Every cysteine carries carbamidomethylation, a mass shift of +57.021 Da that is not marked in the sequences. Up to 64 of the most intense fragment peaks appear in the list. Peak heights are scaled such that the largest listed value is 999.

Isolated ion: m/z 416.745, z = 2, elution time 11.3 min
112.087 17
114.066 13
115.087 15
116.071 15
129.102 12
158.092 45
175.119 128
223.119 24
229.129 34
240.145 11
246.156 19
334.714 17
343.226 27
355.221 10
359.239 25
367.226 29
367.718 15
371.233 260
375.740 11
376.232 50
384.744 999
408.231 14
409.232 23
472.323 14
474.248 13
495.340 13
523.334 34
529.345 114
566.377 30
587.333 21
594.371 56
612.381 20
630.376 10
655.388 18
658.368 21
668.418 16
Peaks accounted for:
y1 +R	175.119
y2 +A	246.156
y3 +L	359.239
y4 +L	472.323
y5 +G	529.345
y6++ +R	343.226
b4	474.248
b5 +L	587.333
b6 +A	658.368
y1-NH3	158.092
y2-NH3	229.129
y6-NH3	668.418
y6-NH3++	334.714
b2-CH4SO	240.145
b5-CH4SO	523.334
b6-CH4SO	594.371
a6	630.376
precursor-CH4SO++	384.744
precursor-NH3++	408.231
immonium R-NH3	112.087
Top candidate: M(+15.99)RGLLAR (almost certain, 98%)
Modifications: oxidation on M1
Molecular formula: C34H65N13O9S
Monoisotopic mass: 831.4749 Da
Matched intensity: 74%
Precursor neutral mass: 831.475 Da

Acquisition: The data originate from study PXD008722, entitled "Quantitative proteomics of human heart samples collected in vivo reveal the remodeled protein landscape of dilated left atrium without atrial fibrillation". organism=Homo sapiens. Sample details: material: right atrium biopsy; clinical group: mitral valve regurgitation; fraction: 10. Proteolytic enzyme: trypsin. Fragment spectra were generated by HCD and measured on Q Exactive.